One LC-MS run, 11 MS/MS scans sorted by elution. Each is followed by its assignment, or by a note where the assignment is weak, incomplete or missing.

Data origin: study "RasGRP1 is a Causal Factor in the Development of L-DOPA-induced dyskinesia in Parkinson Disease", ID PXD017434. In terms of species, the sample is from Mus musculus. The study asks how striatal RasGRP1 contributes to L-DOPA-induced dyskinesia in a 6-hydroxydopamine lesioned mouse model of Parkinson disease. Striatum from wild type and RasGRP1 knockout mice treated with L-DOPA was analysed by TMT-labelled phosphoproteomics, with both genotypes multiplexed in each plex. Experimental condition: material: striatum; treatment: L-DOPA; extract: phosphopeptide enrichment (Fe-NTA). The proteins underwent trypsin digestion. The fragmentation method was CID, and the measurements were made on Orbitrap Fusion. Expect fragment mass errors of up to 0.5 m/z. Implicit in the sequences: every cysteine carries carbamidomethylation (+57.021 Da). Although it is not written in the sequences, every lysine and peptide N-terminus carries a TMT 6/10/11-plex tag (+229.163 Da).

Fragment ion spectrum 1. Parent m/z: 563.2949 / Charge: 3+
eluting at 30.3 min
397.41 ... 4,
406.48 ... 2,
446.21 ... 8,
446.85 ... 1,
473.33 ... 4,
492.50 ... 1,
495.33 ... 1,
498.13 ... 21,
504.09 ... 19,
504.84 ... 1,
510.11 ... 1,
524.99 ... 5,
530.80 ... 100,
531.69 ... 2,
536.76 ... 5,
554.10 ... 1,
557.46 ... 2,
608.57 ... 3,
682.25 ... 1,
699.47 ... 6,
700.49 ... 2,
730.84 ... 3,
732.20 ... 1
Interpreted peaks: none
Match: unknown

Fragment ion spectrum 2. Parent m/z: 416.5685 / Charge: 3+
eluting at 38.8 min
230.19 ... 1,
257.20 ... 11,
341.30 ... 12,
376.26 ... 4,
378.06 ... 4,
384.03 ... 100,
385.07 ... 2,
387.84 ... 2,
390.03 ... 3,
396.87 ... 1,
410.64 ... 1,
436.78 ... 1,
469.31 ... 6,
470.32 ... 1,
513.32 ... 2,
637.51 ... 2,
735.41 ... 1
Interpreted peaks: 376.26 is y1, 257.20 is y2^2, 341.30 is y4^2, 469.31 is b3-H3PO4, 637.51 is b5-H3PO4, 384.03 is precursor-H3PO4^3, 470.32 is b3-H3PO4+i
Match: GIS[+79.9663]PAHK (0.70) or something unlisted (0.30)

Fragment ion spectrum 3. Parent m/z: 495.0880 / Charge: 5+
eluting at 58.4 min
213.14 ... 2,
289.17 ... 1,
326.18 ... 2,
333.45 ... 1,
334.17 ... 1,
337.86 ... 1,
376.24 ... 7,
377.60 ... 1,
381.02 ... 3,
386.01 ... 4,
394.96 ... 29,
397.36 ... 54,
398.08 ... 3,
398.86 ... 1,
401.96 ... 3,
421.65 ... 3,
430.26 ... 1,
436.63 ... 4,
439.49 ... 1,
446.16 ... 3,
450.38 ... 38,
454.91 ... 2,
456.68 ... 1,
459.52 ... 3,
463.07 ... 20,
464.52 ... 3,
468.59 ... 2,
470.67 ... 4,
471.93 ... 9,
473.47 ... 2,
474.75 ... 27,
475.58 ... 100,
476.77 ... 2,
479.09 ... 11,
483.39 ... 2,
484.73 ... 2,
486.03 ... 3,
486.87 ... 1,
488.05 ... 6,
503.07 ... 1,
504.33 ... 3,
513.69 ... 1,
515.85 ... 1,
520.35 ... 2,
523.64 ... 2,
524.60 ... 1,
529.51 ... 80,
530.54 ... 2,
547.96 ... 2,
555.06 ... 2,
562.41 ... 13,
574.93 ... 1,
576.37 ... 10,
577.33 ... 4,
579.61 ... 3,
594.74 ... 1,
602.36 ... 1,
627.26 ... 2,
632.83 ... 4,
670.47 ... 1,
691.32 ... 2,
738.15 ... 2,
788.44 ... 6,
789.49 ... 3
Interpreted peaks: 376.24 is y1, 463.07 is y2, 576.37 is y3, 788.44 is y5, 394.96 is y5^2, 562.41 is y8^2, 450.38 is b8^3, 529.51 is b11-H3PO4^3, 475.58 is precursor-H3PO4^5, 577.33 is y3+i, 789.49 is y5+i
Match: KGPTRPPRPGT[+79.9663]PDLSK (0.95)

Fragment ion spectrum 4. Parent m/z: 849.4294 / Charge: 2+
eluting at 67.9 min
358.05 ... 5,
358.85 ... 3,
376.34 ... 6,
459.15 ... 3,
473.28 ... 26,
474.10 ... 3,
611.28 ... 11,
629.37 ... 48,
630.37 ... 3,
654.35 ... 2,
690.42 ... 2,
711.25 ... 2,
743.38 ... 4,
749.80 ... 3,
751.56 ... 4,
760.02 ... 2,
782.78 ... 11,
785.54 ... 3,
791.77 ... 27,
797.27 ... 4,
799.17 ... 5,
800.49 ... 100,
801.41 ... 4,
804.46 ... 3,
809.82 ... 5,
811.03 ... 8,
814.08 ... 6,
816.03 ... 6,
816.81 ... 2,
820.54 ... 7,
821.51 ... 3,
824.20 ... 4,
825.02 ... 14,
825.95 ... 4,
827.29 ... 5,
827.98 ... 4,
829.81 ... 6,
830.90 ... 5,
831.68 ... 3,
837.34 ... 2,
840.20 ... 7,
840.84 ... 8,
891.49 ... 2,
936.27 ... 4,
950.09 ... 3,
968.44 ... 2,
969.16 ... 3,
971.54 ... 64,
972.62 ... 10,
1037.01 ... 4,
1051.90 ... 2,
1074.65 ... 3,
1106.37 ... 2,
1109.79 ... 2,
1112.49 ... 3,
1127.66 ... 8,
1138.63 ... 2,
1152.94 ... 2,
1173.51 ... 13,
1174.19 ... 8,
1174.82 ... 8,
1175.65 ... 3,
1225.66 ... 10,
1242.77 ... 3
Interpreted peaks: none
Match: no reliable match

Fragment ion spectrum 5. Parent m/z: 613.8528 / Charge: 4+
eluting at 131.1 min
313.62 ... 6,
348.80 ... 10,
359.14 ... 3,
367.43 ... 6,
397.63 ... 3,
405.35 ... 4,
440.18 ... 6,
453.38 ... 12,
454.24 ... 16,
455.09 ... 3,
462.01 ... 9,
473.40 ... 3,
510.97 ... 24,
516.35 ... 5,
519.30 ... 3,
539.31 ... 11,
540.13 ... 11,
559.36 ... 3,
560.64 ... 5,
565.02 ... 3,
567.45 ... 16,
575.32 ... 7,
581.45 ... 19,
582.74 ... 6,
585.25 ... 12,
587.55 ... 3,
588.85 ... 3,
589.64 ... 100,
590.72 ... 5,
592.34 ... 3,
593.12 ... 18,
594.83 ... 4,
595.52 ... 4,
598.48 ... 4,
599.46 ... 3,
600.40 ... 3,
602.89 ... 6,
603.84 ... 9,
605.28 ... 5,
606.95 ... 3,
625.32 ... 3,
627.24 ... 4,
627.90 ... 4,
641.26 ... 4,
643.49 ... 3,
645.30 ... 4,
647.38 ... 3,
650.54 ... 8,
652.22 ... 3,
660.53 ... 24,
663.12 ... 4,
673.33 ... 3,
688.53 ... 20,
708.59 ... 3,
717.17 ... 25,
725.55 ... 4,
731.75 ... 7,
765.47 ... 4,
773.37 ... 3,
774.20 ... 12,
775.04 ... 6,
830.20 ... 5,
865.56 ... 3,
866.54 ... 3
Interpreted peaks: none
Match: unidentified

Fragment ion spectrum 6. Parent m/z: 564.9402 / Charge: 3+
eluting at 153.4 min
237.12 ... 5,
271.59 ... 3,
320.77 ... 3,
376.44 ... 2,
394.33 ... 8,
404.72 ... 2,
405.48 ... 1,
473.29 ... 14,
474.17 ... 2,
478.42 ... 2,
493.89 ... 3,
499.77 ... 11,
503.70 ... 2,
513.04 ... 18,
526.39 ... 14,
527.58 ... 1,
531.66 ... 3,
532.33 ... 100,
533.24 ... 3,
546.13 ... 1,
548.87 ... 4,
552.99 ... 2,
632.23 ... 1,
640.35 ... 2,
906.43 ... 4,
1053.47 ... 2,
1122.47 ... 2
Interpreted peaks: none
Match: unassigned

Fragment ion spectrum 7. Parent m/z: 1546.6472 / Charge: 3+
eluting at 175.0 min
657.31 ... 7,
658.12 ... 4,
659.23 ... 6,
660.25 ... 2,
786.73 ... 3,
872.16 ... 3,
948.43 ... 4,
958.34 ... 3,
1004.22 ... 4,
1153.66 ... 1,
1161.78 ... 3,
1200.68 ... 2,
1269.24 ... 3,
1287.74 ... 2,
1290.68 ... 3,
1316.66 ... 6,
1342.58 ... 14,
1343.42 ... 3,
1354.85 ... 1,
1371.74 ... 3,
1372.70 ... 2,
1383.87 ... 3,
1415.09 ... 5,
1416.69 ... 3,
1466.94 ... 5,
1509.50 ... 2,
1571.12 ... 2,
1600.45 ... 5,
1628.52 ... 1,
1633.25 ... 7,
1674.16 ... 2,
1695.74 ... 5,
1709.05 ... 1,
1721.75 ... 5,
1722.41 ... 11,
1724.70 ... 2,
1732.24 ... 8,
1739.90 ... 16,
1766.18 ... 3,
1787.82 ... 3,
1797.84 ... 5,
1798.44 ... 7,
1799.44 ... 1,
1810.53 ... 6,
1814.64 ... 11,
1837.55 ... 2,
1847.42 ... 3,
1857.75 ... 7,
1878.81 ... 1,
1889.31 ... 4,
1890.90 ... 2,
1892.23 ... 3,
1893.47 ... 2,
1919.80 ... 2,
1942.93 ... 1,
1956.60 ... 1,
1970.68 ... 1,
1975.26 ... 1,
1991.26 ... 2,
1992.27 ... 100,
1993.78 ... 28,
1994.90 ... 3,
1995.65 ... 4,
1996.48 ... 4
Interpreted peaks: none
Match: unknown

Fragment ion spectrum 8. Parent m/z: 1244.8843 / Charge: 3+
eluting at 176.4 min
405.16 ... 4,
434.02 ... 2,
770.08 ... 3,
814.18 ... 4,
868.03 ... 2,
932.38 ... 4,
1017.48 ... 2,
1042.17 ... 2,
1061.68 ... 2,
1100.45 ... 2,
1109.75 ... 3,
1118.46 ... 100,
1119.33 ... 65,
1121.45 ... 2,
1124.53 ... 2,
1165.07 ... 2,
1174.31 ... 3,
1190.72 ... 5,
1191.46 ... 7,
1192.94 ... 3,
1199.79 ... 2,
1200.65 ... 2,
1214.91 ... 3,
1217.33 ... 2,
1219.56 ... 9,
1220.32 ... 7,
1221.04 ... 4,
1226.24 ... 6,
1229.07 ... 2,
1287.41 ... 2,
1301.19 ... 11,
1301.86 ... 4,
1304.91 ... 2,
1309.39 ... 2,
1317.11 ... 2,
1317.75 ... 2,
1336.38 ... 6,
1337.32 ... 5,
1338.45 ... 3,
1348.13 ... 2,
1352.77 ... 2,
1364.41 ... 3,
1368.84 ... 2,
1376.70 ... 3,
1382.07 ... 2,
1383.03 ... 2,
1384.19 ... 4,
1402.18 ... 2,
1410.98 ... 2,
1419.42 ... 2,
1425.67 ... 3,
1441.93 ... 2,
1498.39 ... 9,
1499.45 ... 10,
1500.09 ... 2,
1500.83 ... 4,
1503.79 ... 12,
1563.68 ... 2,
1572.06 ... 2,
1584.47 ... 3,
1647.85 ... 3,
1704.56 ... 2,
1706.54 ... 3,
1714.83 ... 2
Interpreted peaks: none
Match: no confident match

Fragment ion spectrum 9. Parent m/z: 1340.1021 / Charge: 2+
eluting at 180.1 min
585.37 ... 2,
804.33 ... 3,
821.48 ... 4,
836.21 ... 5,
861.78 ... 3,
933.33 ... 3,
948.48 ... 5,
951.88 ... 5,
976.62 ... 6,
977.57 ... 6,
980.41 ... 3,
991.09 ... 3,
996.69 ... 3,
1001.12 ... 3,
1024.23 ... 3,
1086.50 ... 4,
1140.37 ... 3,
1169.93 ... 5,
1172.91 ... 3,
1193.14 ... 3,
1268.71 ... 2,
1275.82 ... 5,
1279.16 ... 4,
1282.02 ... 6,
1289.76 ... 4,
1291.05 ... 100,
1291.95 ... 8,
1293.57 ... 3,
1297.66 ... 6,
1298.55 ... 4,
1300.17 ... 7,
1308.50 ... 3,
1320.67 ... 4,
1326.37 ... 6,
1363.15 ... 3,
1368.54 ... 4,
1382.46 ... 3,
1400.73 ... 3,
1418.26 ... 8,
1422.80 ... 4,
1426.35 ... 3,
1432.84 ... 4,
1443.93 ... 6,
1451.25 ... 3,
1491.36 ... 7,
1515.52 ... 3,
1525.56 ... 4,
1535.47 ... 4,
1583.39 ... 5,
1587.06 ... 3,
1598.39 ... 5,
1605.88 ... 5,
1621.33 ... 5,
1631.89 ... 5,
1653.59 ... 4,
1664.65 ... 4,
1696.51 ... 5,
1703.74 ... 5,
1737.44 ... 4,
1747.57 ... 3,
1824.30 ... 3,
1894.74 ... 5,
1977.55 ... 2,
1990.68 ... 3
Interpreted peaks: none
Match: none found

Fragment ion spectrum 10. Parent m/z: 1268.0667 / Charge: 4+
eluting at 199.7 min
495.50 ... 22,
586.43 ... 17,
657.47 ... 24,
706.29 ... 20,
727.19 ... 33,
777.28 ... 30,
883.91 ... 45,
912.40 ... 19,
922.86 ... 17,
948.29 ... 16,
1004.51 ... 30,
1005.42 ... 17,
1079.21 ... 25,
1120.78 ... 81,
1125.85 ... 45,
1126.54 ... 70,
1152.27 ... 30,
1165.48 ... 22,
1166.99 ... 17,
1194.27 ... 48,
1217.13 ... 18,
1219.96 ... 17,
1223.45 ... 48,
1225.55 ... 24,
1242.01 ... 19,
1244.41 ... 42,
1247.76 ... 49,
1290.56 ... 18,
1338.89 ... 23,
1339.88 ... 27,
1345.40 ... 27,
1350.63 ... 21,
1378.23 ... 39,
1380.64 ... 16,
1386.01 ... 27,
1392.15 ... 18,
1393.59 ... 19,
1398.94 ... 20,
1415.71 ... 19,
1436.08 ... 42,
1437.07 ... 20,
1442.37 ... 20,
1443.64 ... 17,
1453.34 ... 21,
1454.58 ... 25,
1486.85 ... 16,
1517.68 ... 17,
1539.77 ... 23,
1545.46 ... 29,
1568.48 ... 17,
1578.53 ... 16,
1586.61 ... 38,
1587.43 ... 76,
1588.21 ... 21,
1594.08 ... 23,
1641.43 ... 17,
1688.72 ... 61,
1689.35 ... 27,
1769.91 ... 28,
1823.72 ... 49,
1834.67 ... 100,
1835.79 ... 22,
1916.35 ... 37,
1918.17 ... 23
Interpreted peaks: none
Match: none found

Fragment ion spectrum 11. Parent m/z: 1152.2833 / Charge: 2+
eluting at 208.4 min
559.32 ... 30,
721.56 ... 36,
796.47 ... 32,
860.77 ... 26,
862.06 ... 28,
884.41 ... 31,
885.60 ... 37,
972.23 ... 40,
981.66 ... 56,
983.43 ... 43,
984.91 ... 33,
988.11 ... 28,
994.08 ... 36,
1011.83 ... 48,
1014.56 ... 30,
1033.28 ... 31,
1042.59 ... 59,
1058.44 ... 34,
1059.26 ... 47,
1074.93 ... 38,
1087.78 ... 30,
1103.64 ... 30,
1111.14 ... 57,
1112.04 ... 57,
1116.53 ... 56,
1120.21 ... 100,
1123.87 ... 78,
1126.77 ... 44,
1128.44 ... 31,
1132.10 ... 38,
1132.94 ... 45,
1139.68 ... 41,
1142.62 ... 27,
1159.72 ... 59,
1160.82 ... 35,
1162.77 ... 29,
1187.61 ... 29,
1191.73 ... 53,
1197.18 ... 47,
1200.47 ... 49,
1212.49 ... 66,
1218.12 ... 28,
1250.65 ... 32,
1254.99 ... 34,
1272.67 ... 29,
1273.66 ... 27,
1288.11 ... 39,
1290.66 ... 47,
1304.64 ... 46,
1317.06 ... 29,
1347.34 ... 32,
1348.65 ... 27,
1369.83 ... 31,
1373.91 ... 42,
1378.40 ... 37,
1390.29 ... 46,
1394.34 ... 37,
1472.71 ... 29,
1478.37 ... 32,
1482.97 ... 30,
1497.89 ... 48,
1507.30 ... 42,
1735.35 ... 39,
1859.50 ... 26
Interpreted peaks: none
Match: no confident match